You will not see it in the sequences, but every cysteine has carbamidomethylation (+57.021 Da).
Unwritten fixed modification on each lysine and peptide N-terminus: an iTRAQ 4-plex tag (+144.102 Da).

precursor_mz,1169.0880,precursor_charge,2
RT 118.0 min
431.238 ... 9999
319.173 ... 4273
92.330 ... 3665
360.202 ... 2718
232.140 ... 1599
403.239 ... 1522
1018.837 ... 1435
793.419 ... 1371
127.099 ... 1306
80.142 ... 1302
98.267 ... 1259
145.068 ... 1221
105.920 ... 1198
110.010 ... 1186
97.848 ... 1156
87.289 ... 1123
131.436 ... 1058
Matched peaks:
y3	319.173
y7	793.419
b1	232.140
b2	360.202
b3	431.238
a3	403.239
Proposed sequence: SQAPLESSLDSLGDVFLDSGR 90%
Error: -0.1 ppm | Share of listed intensity explained: 57% | Bond coverage: 5 of 20 | Neutral mass: 2336.161 Da | Order not shown by the fragments: P4-D14, V15-D18, S19-R21

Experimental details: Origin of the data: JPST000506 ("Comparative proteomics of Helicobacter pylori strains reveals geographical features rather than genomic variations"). Sample conditions: organism: Helicobacter pylori. Digestion: trypsin.